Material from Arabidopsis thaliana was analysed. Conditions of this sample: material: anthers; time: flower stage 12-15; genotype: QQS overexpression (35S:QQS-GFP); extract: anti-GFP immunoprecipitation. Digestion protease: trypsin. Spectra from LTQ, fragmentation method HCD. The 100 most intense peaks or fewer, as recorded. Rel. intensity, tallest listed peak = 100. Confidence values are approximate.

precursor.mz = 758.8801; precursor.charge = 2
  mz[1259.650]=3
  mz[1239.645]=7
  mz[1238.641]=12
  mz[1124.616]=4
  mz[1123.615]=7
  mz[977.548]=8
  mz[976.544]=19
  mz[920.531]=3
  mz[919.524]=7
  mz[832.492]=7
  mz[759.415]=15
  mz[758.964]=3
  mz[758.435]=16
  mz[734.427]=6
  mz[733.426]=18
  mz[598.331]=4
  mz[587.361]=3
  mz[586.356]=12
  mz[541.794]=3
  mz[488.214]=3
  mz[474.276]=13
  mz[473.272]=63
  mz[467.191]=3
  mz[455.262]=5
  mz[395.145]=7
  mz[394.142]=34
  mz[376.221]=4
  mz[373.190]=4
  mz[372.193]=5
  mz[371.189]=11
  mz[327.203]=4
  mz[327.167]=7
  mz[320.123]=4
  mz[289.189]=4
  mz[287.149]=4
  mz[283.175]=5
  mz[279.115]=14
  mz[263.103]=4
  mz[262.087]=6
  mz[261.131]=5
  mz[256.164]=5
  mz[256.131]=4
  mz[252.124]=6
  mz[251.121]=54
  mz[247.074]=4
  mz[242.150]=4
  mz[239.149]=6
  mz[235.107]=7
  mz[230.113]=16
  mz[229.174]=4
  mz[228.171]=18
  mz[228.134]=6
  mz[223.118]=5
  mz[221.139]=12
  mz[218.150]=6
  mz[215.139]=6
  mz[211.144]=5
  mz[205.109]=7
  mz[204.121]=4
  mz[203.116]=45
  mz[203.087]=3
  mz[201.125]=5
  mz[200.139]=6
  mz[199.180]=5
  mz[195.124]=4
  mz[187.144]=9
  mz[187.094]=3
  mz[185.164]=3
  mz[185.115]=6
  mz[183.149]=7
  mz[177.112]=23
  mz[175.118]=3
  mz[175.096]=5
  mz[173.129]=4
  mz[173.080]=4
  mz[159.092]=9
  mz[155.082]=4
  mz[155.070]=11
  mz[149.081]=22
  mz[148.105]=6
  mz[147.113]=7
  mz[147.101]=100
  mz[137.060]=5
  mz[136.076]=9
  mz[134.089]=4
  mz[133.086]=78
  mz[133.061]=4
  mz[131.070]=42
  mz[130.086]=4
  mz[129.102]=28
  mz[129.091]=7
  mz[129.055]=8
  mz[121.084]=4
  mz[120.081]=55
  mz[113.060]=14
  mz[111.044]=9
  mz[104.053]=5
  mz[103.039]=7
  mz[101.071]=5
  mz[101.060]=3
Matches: {"FMDFGSVFLPSAAK": 0.99}
Modified residues: none | Theoretical neutral mass: 1515.7432 Da | Precursor error: +1.6 ppm | Matched intensity: 41% | Bond coverage: 12 of 13 | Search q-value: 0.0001
Peak labels:
- 104.053: immonium M
- 120.081: immonium F
- 121.084: immonium F iso1
- 129.102: y1-H2O
- 130.086: y1-NH3
- 147.113: y1
- 200.139: y2-H2O
- 201.125: y2-NH3
- 218.150: y2
- 230.113: internal SAA
- 251.121: a2
- 252.124: a2 iso1
- 256.131: internal PSA
- 279.115: b2
- 289.189: y3
- 320.123: internal DFG
- 327.167: internal PSAA
- 376.221: y4
- 394.142: b3
- 395.145: b3 iso1
- 455.262: y5-H2O
- 473.272: y5
- 474.276: y5 iso1
- 586.356: y6
- 587.361: y6 iso1
- 733.426: y7
- 734.427: y7 iso1
- 832.492: y8
- 919.524: y9
- 920.531: y9 iso1
- 976.544: y10
- 977.548: y10 iso1
- 1123.615: y11
- 1124.616: y11 iso1
- 1238.641: y12
- 1239.645: y12 iso1